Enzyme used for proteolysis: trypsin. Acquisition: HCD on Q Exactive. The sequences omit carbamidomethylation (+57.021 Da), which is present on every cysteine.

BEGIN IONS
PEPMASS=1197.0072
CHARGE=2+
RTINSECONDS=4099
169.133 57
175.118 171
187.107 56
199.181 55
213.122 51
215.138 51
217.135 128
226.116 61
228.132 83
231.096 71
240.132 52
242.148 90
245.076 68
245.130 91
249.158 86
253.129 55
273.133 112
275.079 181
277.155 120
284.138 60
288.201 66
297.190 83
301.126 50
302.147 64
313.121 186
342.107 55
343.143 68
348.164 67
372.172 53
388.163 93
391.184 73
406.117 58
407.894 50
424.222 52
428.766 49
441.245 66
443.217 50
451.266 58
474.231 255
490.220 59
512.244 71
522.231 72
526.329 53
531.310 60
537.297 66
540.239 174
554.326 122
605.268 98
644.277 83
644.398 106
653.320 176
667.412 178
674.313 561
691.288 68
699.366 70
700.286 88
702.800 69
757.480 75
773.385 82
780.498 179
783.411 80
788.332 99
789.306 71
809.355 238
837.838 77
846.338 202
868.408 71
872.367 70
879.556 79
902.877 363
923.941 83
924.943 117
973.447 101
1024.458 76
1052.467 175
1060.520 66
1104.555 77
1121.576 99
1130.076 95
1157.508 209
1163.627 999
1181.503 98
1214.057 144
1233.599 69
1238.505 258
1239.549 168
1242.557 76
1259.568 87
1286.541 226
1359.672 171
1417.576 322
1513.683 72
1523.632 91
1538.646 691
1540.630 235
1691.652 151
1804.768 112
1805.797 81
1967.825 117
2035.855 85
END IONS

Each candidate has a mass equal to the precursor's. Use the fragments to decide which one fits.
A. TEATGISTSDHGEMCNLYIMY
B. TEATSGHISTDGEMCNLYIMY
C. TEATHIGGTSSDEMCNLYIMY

Answer: C, TEATHIGGTSSDEMCNLYIMY. The b and y ion matches total 11 for A, 12 for B and 14 for C.

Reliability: high, 99%
Labelled peaks: 228.132 [IGG internal], 231.096 [b2], 313.121 [y2], 388.163 [CNL internal], 406.117 [MCN internal], 512.244 [a5], 522.231 [b5-H2O], 540.239 [b5], 653.320 [b6], 700.286 [b14-H2O^2], 789.306 [b15^2], 837.838 [b16-NH3^2], 846.338 [b16^2], 868.408 [b9], 902.877 [b17^2], 1024.458 [b11-H2O], 1157.508 [b12], 1286.541 [b13], 1417.576 [b14], 1691.652 [b16], 1804.768 [b17], 1967.825 [b18]